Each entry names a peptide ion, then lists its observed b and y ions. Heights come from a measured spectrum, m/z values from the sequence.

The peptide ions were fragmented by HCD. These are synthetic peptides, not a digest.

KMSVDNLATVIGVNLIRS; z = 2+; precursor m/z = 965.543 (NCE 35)
260.143,15 (b2+)
262.151,8 (y2+)
347.175,13 (b3+)
375.235,7 (y3+)
446.243,10 (b4+)
488.319,6 (y4+)
561.270,26 (b5+)
602.362,15 (y5+)
675.313,6 (b6+)
701.430,7 (y6+)
758.452,56 (y7+)
788.397,11 (b7+)
859.434,9 (b8+)
871.536,49 (y8+)
960.482,7 (b9+)
970.604,28 (y9+)
1059.550,6 (b10+)
1071.652,68 (y10+)
1142.689,100 (y11+)
1255.773,25 (y12+)
1369.816,21 (y13+)
1484.843,18 (y14+)
1670.944,4 (y16+)

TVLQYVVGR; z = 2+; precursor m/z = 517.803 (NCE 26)
175.119,4 (y1+)
201.123,61 (b2+)
232.140,8 (y2+)
314.207,11 (b3+)
331.209,10 (y3+)
361.203,4 (y6++)
417.745,31 (y7++)
430.277,19 (y4+)
442.266,5 (b4+)
467.279,2 (y8++)
593.341,72 (y5+)
605.329,3 (b5+)
721.399,50 (y6+)
834.483,100 (y7+)
933.552,1 (y8+)

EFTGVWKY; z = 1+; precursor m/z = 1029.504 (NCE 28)
277.118,4 (b2+)
310.176,39 (y2+)
378.166,4 (b3+)
435.187,27 (b4+)
496.255,100 (y3+)
534.256,69 (b5+)
595.324,6 (y4+)
652.345,19 (y5+)
720.335,51 (b6+)
753.393,27 (y6+)
848.430,17 (b7+)
900.461,8 (y7+)

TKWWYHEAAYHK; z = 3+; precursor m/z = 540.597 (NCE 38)
147.113,66 (y1+)
224.121,7 (y3++)
230.150,77 (b2+)
284.172,100 (y2+)
416.229,33 (b3+)
428.209,59 (y7++)
447.235,35 (y3+)
451.719,5 (b6++)
509.741,27 (y8++)
516.240,5 (b7++)
518.272,29 (y4+)
551.759,2 (b8++)
587.277,1 (b9++)
589.309,62 (y5+)
602.309,5 (b4+)
602.780,22 (y9++)
695.820,20 (y10++)
718.352,62 (y6+)
737.339,1 (b11++)
759.867,1 (y11++)
765.372,6 (b5+)
855.411,59 (y7+)
902.431,4 (b6+)
1018.474,51 (y8+)
1031.473,1 (b7+)
1102.510,1 (b8+)
1173.548,4 (b9+)
1204.553,10 (y9+)
1336.611,2 (b10+)

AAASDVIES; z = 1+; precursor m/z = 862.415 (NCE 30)
143.081,15 (b2+)
214.119,24 (b3+)
235.092,8 (y2+)
301.151,16 (b4+)
416.178,79 (b5+)
515.246,100 (b6+)
628.330,21 (b7+)
757.373,9 (b8+)

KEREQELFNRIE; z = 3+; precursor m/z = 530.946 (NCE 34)
148.060,26 (y1+)
258.145,2 (b2+)
261.145,2 (y2+)
272.148,3 (b4++)
336.177,5 (b5++)
339.682,4 (y5++)
396.224,2 (y6++)
400.698,20 (b6++)
417.246,6 (y3+)
457.241,15 (b7++)
530.775,5 (b8++)
531.289,100 (y4+)
587.796,1 (b9++)
665.847,4 (b10++)
667.347,14 (y10++)
671.347,4 (b5+)
678.357,68 (y5+)
722.389,1 (b11++)
731.868,51 (y11++)
791.441,19 (y6+)
800.390,8 (b6+)
913.474,3 (b7+)
920.484,4 (y7+)

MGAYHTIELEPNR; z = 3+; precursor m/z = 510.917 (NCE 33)
175.119,16 (y1+)
189.069,13 (b2+)
193.611,9 (y3++)
260.106,3 (b3+)
289.162,5 (y2+)
331.142,4 (b6++)
386.215,100 (y3+)
452.205,5 (b8++)
515.257,27 (y4+)
554.791,22 (y9++)
560.229,7 (b5+)
628.341,39 (y5+)
636.323,6 (y10++)
661.276,9 (b6+)
671.841,3 (y11++)
700.352,54 (y12++)
757.384,54 (y6+)
774.360,5 (b7+)
870.468,35 (y7+)
903.403,15 (b8+)
971.516,51 (y8+)
1016.487,5 (b9+)
1108.575,9 (y9+)

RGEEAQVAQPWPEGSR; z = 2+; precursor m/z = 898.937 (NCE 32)
175.119,47 (y1+)
214.130,5 (b2+)
262.151,7 (y2+)
319.172,100 (y3+)
343.172,31 (b3+)
421.212,12 (b8++)
448.215,4 (y4+)
472.215,42 (b4+)
485.241,27 (b9++)
543.252,12 (b5+)
545.268,41 (y5+)
626.807,5 (b11++)
671.311,19 (b6+)
731.347,5 (y6+)
768.365,7 (b14++)
770.379,20 (b7+)
828.400,52 (y7+)
841.416,28 (b8+)
956.458,10 (y8+)
969.475,89 (b9+)
1027.496,28 (y9+)
1126.564,14 (y10+)
1252.607,66 (b11+)
1254.623,12 (y11+)
1325.660,34 (y12+)
1454.702,19 (y13+)
1478.702,50 (b13+)
1583.745,6 (y14+)
1622.756,8 (b15+)
1640.766,29 (y15+)

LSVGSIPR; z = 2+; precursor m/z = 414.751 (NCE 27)
175.119,2 (y1+)
201.123,29 (b2+)
272.172,8 (y2+)
314.692,6 (y6++)
385.256,4 (y3+)
472.288,16 (y4+)
529.309,100 (y5+)
628.378,69 (y6+)
715.410,53 (y7+)